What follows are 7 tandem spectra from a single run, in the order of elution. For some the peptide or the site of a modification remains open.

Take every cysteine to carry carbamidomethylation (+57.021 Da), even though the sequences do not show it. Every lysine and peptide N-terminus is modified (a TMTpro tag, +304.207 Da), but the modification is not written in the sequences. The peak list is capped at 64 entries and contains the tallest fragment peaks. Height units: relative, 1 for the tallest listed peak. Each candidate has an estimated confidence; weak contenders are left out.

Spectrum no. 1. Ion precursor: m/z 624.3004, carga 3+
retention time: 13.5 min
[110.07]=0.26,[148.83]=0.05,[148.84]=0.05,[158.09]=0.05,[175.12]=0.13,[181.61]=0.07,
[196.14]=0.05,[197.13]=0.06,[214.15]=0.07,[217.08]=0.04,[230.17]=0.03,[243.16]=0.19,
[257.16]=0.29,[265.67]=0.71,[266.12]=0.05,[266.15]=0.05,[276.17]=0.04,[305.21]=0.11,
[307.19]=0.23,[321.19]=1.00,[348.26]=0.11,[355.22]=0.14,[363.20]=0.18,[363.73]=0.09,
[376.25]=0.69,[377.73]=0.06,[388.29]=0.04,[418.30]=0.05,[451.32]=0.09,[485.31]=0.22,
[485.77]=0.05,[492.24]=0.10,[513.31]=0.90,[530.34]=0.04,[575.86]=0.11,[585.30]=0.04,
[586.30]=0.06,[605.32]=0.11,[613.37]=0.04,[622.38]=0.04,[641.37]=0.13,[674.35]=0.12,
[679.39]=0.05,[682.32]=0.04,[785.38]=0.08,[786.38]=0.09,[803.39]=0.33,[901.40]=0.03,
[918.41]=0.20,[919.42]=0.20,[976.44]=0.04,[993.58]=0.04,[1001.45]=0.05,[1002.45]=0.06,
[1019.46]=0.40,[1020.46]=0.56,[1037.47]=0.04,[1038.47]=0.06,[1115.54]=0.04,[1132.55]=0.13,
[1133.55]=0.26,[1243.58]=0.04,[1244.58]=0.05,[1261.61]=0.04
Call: AHQITDES(+79.97)LESTR (prob. 0.99)
Assignments: 175.12 y1, 276.17 y2, 363.20 y3, 492.24 y4, 605.32 y5, 376.25 b1, 513.31 b2, 257.16 b2²⁺, 641.37 b3, 321.19 b3²⁺, 377.73 b4²⁺, 485.77 b6²⁺, 158.09 y1-NH3, 674.35 y6-H3PO4, 803.39 y7-H3PO4, 918.41 y8-H3PO4, 1019.46 y9-H3PO4, 1132.55 y10-H3PO4, 348.26 a1, 485.31 a2, 613.37 a3, 217.08 int TD, 266.12 int HQ, 110.07 immonium H, 305.21 whole tag, 919.42 y8-H3PO4+i

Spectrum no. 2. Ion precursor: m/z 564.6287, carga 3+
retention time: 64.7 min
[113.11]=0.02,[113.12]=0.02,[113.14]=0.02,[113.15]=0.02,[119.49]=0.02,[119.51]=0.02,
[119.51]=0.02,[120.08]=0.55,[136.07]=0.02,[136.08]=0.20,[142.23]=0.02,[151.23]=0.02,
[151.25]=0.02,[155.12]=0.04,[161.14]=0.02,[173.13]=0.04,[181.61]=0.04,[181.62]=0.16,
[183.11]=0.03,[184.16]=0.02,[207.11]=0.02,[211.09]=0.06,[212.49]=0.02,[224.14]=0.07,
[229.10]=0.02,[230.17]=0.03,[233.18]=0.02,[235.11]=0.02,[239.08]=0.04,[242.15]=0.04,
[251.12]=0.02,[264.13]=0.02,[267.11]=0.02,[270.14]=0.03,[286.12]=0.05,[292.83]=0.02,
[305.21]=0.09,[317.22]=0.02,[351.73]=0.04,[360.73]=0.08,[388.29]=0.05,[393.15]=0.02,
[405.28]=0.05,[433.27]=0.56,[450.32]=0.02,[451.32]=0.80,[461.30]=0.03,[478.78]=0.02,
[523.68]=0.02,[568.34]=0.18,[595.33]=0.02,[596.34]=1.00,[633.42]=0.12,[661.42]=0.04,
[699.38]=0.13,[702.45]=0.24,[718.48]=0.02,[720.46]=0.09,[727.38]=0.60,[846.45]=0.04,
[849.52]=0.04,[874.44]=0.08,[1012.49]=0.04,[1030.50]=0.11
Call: QYMFSS(+79.97)LK (prob. 0.95); alternatively QYMFS(+79.97)SLK (prob. 0.05)
The site of the modification is ambiguous.
Assignments (top candidate): 451.32 y1, 433.27 b1, 596.34 b2, 727.38 b3, 874.44 b4, 633.42 y3-H3PO4, 317.22 y3-H3PO4²⁺, 720.46 y4-H3PO4, 360.73 y4-H3PO4²⁺, 1030.50 b6-H3PO4, 405.28 a1, 568.34 a2, 699.38 a3, 846.45 a4, 207.11 int FS-CO, 235.11 int FS, 120.08 immonium F, 136.08 immonium Y, 305.21 whole tag

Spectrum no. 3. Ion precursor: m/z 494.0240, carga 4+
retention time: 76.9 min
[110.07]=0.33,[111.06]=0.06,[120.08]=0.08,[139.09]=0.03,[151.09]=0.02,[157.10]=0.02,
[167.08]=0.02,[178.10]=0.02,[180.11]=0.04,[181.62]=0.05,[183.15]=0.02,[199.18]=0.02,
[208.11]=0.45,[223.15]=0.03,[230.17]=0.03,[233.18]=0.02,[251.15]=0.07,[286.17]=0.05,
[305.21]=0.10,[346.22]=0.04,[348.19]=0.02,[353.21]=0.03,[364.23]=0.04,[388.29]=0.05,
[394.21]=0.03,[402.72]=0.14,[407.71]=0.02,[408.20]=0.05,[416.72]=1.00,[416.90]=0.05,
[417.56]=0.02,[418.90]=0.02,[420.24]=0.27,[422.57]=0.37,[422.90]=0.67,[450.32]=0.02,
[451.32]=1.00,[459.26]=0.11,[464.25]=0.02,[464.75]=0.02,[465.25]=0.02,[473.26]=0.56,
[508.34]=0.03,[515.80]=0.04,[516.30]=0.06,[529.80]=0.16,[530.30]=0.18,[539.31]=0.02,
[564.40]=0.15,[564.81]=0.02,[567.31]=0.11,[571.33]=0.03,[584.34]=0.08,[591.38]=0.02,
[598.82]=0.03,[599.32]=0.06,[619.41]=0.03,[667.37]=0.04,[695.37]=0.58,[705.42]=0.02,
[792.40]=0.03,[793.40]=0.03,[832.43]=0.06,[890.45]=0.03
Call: DFQHLISS(+79.97)PLK (prob. 0.60); alternatively DFQHLIS(+79.97)SPLK (prob. 0.35)
The site of the modification is ambiguous.
Assignments (top candidate): 451.32 y1, 564.40 y2, 571.33 y7²⁺, 420.24 b1, 567.31 b2, 695.37 b3, 832.43 b4, 416.72 b4²⁺, 473.26 b5²⁺, 529.80 b6²⁺, 407.71 b4-H2O²⁺, 408.20 b4-NH3²⁺, 464.25 b5-H2O²⁺, 464.75 b5-NH3²⁺, 539.31 a2, 667.37 a3, 223.15 int HL-CO, 251.15 int HL, 364.23 int HLI, 110.07 immonium H, 120.08 immonium F, 305.21 whole tag, 465.25 b5-NH3²⁺+i, 530.30 b6²⁺+i

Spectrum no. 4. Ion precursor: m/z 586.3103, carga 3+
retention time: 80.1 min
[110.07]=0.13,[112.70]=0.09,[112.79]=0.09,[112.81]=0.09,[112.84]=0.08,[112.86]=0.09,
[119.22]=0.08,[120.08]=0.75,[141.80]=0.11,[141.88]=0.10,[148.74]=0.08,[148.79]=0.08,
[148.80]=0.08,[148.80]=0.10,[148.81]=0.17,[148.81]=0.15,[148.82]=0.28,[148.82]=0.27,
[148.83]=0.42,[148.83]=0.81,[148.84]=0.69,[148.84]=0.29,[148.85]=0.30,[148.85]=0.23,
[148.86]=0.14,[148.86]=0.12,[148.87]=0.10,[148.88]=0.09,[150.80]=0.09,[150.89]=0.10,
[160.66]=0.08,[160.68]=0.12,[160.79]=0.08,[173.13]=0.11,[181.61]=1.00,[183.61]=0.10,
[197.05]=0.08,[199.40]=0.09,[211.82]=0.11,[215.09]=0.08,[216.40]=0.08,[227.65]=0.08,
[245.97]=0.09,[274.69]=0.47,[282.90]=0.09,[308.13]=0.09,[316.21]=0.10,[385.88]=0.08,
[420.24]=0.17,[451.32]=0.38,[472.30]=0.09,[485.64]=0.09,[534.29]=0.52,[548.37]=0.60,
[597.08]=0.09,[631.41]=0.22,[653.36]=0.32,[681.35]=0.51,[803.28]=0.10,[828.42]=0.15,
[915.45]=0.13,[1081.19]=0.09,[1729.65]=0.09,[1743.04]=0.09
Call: DNFFSLT(+79.97)PK (prob. 0.99)
Assignments: 451.32 y1, 548.37 y2, 274.69 y2²⁺, 420.24 b1, 534.29 b2, 681.35 b3, 828.42 b4, 915.45 b5, 631.41 y3-H3PO4, 316.21 y3-H3PO4²⁺, 653.36 a3, 120.08 immonium F

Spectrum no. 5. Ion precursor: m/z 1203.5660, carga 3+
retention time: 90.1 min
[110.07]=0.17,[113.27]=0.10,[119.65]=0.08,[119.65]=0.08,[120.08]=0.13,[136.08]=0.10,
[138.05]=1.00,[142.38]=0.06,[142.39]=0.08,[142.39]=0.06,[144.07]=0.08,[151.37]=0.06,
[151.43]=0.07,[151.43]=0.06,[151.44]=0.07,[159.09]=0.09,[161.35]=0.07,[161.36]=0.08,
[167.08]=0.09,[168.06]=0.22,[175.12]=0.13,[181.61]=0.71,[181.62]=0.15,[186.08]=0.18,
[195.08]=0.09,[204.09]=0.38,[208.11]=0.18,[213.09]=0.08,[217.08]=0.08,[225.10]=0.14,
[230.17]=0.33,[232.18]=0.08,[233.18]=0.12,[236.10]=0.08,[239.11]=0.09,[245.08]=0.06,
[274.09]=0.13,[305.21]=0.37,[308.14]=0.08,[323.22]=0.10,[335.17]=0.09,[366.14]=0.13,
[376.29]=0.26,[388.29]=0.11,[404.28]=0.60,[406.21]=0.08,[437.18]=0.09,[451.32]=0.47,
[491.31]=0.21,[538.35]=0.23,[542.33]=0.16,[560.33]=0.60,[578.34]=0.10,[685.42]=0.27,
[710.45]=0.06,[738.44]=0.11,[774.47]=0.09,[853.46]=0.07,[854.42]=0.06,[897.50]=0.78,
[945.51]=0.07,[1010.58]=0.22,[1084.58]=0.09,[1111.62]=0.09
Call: VSSPVAS(+79.97)GMSS(+79.97)PSGGSTVSFSHTLPDFSK (prob. 0.25); alternatively VSSPVAS(+79.97)GMS(+79.97)SPSGGSTVSFSHTLPDFSK (prob. 0.10); alternatively VSSPVAS(+79.97)GMSSPS(+79.97)GGSTVSFSHTLPDFSK (prob. 0.05); alternatively VSSPVAS(+79.97)GMSSPSGGS(+79.97)TVSFSHTLPDFSK (prob. 0.05); alternatively other (prob. 0.55)
The site of the modification is ambiguous.
Assignments (top candidate): 451.32 y1, 538.35 y2, 685.42 y3, 897.50 y5, 1010.58 y6, 1111.62 y7, 404.28 b1, 491.31 b2, 578.34 b3, 774.47 b5, 560.33 b3-H2O, 376.29 a1, 110.07 immonium H, 120.08 immonium F, 305.21 whole tag

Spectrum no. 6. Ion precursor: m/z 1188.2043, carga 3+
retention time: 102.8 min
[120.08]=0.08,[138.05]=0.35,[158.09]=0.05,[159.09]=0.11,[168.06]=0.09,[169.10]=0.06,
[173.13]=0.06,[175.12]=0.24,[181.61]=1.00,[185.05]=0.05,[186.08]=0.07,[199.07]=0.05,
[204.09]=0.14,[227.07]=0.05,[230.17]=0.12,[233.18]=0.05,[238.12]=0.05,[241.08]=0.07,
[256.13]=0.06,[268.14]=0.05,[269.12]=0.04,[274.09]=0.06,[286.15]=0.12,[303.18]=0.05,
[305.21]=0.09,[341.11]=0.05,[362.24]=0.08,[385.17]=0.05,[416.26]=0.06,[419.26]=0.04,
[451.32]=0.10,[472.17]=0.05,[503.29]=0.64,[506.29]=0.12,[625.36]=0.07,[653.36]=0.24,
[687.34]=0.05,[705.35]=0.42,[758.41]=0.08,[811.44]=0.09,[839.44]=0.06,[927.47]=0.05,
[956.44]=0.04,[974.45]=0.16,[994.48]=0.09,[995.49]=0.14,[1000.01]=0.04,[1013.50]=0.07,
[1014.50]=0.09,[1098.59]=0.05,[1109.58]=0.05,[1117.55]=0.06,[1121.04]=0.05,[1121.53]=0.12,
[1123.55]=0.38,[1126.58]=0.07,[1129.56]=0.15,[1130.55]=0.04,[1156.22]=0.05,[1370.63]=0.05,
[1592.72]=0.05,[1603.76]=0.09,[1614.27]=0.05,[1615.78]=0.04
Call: GGSFWSSIPAS(+79.97)PASRPGSFT(+79.97)FPGDSDSLQR (prob. 0.35); alternatively GGSFWSSIPAS(+79.97)PASRPGS(+79.97)FTFPGDSDSLQR (prob. 0.30); alternatively GGSFWSSIPASPAS(+79.97)RPGSFT(+79.97)FPGDSDSLQR (prob. 0.10); alternatively GGSFWSSIPAS(+79.97)PAS(+79.97)RPGSFTFPGDSDSLQR (prob. 0.10); alternatively other (prob. 0.15)
The site of the modification is ambiguous.
Assignments (top candidate): 175.12 y1, 303.18 y2, 416.26 y3, 503.29 y4, 705.35 y6, 974.45 y9, 1121.53 y10, 362.24 b1, 419.26 b2, 506.29 b3, 653.36 b4, 839.44 b5, 1013.50 b7, 1126.58 b8, 158.09 y1-NH3, 286.15 y2-NH3, 687.34 y6-H2O, 956.44 y9-H2O, 1592.72 y15-H3PO4, 995.49 b7-H2O, 625.36 a4, 811.44 a5, 1098.59 a8, 169.10 int PA, 238.12 int PAS-H2O, 256.13 int PAS, 472.17 int PGDSD, 120.08 immonium F, 159.09 immonium W, 305.21 whole tag

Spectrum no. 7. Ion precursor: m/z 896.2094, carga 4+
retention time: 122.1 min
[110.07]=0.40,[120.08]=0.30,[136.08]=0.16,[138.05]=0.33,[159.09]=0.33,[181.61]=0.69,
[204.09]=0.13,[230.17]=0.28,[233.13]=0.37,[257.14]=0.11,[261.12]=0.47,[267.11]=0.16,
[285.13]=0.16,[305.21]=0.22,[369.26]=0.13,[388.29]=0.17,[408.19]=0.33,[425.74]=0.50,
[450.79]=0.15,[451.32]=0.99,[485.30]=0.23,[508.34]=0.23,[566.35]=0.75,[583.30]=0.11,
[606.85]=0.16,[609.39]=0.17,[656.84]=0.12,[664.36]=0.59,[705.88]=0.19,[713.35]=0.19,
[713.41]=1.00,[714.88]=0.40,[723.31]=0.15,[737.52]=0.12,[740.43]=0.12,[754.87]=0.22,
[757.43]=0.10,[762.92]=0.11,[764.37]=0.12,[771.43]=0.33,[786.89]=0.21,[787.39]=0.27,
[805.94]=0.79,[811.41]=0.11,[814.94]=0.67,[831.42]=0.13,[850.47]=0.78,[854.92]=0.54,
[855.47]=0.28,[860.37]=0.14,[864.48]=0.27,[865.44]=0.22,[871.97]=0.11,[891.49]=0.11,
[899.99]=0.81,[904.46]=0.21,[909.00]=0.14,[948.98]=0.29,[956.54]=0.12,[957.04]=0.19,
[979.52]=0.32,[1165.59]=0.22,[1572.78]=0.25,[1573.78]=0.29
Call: KYS(+79.97)NEDTLSVALPYFWEHFDK (prob. 0.99)
Assignments: 451.32 y1, 566.35 y2, 713.41 y3, 850.47 y4, 425.74 y4²⁺, 979.52 y5, 1165.59 y6, 583.30 y6²⁺, 656.84 y7²⁺, 1572.78 y9, 786.89 y9²⁺, 737.52 b1, 369.26 b1²⁺, 450.79 b2²⁺, 713.35 b6²⁺, 948.98 b11²⁺, 485.30 b3-H3PO4²⁺, 606.85 b5-H3PO4²⁺, 664.36 b6-H3PO4²⁺, 714.88 b7-H3PO4²⁺, 754.87 b7-H2O²⁺, 771.43 b8-H3PO4²⁺, 811.41 b8-H2O²⁺, 814.94 b9-H3PO4²⁺, 854.92 b9-H2O²⁺, 864.48 b10-H3PO4²⁺, 904.46 b10-H2O²⁺, 899.99 b11-H3PO4²⁺, 956.54 b12-H3PO4²⁺, 233.13 int PY-CO, 257.14 int HF-CO, 261.12 int PY, 267.11 int EH, 285.13 int HF, 408.19 int PYF, 723.31 int PYFWE, 860.37 int PYFWEH, 110.07 immonium H, 120.08 immonium F, 136.08 immonium Y, 159.09 immonium W, 305.21 whole tag, 787.39 y9²⁺+i, 957.04 b12-H3PO4²⁺+i, 1573.78 y9+i

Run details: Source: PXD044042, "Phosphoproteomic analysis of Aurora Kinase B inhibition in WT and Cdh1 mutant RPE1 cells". Source species: Homo sapiens. Sample conditions: strain: RPE1; material: cells; tmt mix: wild type and Cdh1 mutant, barasertib and untreated. Cleaved with trypsin. Spectra were recorded on Orbitrap Eclipse using HCD fragmentation.